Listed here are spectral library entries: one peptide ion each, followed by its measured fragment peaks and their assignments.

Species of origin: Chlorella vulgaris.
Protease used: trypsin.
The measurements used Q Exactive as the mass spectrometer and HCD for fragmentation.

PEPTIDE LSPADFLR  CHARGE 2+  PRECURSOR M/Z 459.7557
```
(184.073 999)
(359.697 692) = y6(2+)
(621.335 571) = y5
(120.081 492) = imm. F
(718.390 478) = y6
(251.067 465)
(129.102 411)
(550.298 369) = y4
(607.766 365)
(175.119 320) = y1
(173.128 295) = a2
(141.102 280) = internal-PA-CO
(435.272 235) = y3
(201.123 209) = b2
(147.112 186)
(420.666 180)
(169.097 175) = internal-PA
(136.062 159)
(420.163 157)
(136.076 148)
(112.051 136)
(130.086 129)
(110.071 123)
(143.118 121)
(102.055 115)
(482.739 110)
(376.708 98)
(177.102 98)
(158.092 91) = y1-NH3
(477.197 90)
(284.125 87) = internal-PAD
(697.334 87)
(130.066 81)
(476.528 56)
(271.177 53) = y2-NH3
(805.412 52)
(733.320 52)
(152.057 51)
(735.324 50)
(115.087 50)
```
Reliability: confident, 99%

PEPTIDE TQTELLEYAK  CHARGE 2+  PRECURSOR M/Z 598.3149
```
(119.082 999)
(136.076 944) = imm. Y
(230.114 923) = b2
(212.103 851) = b2-H2O
(129.102 677) = y1-H2O
(787.432 666)
(966.512 572) = y8
(195.077 541)
(193.097 537)
(175.119 531)
(916.476 529)
(987.509 524)
(828.446 479)
(814.407 445)
(240.098 444)
(147.113 437) = y1
(265.119 428)
(183.149 419)
(167.082 411)
(381.214 387) = y3
(120.081 384)
(143.118 350)
(184.073 344)
(716.395 315)
(141.102 312)
(292.165 311)
(293.113 309)
(139.087 308)
(101.071 300) = imm. Q
(510.255 276) = y4
(169.097 270)
(1011.549 268)
(173.129 267)
(623.345 262) = y5
(901.510 259)
(659.384 259)
(752.397 253)
(238.119 243)
(213.087 240) = b2-NH3
(344.181 232) = internal-TEL
```
Reliability: confident, 99%